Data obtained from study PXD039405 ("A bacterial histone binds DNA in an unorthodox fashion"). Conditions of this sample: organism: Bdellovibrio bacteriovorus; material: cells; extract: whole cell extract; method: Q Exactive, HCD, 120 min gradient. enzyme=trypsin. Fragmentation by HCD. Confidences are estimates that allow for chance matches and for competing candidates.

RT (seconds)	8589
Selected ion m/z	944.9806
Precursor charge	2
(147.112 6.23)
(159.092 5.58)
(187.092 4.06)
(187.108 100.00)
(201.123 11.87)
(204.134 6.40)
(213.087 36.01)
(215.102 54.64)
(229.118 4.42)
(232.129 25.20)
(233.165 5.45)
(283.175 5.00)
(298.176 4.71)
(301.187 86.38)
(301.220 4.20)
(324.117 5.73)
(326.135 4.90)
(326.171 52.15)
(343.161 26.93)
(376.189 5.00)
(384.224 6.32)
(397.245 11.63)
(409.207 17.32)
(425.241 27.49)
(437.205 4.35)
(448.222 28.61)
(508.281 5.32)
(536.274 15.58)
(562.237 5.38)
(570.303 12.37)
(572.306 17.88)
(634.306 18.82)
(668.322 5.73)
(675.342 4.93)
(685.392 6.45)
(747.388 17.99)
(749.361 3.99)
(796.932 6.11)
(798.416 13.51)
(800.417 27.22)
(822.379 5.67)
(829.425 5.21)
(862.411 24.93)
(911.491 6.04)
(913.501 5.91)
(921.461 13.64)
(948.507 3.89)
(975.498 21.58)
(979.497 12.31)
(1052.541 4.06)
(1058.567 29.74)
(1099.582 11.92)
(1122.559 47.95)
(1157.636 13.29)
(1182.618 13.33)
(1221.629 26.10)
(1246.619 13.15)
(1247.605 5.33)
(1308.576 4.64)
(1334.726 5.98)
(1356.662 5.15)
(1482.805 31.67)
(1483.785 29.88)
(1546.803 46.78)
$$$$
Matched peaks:
147.112: y1 +K
204.134: y2 +G
301.187: y3 +P
448.222: y4 +M(+15.99)
634.306: y5 +W
747.388: y6 +I
862.411: y7 +D
975.498: y8 +L
1122.559: y9 +F
1221.629: y10 +V
1334.726: y11 +I
1546.803: y13 +PD
215.102: b2 +DV
343.161: b3 +Q
668.322: b6 +PDI
283.175: y3-H2O
384.224: y4-CH4SO
570.303: y5-CH4SO
798.416: y7-CH4SO
1058.567: y9-CH4SO
1157.636: y10-CH4SO
1482.805: y13-CH4SO
829.425: y14-NH3^2+
326.135: b3-NH3
187.108: a2
201.123: int. DI-CO
213.087: int. PD
229.118: int. DI
326.171: int. PDI
376.189: int. FLD
425.241: int. PDIV
562.237: int. DIWM(+15.99)
572.306: int. PDIVF
685.392: int. PDIVFL
159.092: imm(W)
Match: DVQPDIVFLDIWM(+15.99)PGK (firm, 99%)
Modifications: oxidation on M13 | Chemical formula: C88H133N19O25S | Calculated mass: 1887.9441 Da | Error: +1.4 ppm | Explained intensity: 74% | Bonds covered: 13 of 15 | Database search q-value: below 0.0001 | From protein: Fis family transcriptional regulator (B9G79_04180, A0A1Z3N5Q4) | Taxon: Bdellovibrio bacteriovorus | Residues the ladder does not order: D1-V2, P4-D5